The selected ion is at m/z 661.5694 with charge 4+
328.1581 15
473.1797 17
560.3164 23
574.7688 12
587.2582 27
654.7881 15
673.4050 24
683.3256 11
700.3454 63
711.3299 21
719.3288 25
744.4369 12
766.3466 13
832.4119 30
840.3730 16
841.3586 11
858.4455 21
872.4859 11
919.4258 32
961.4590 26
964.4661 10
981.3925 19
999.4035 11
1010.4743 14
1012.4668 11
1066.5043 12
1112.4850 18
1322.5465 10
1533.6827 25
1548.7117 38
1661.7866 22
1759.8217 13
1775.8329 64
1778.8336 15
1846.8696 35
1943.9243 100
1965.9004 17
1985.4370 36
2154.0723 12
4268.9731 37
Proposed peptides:
1. SNC[Carbamidomethyl]KPIPANLQLC[Carbamidomethyl]HGIEYQNMR 0.90
PTMs: carbamidomethylation on C3 and carbamidomethylation on C13 | Calculated mass: 2642.2516 Da | Mass error: -1.2 ppm | Cleavages seen: 10 of 21 | Species: Homo sapiens | Neutral mass: 2642.248 Da | Order not shown by the fragments: S1-K4, Q11-H14, G15-I16, Y18-R22
What each peak is:
328.1581 15 ?
473.1797 17 b4-NH3+
560.3164 23 ?
574.7688 12 ?
587.2582 27 b5+
654.7881 15 ?
673.4050 24 ?
683.3256 11 b6-NH3+
700.3454 63 b6+
711.3299 21 y5+
719.3288 25 ?
744.4369 12 ?
766.3466 13 y12-NH3++
832.4119 30 ?
840.3730 16 y6+
841.3586 11 ?
858.4455 21 ?
872.4859 11 ?
919.4258 32 ?
961.4590 26 ?
964.4661 10 b9-H2O+
981.3925 19 ?
999.4035 11 ?
1010.4743 14 y8+
1012.4668 11 ?
1066.5043 12 ?
1112.4850 18 ?
1322.5465 10 ?
1533.6827 25 ?
1548.7117 38 y12+
1661.7866 22 y13+
1759.8217 13 ?
1775.8329 64 y14+
1778.8336 15 ?
1846.8696 35 y15+
1943.9243 100 y16+
1965.9004 17 ?
1985.4370 36 ?
2154.0723 12 y18+
4268.9731 37 ?

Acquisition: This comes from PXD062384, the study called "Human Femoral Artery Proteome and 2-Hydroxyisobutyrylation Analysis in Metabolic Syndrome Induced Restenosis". The sample was prepared from Homo sapiens. Digestion protease: trypsin. The instrument in this experiment was timsTOF Pro. Where isotope peaks gave a fragment's charge, it was converted to its singly charged m/z.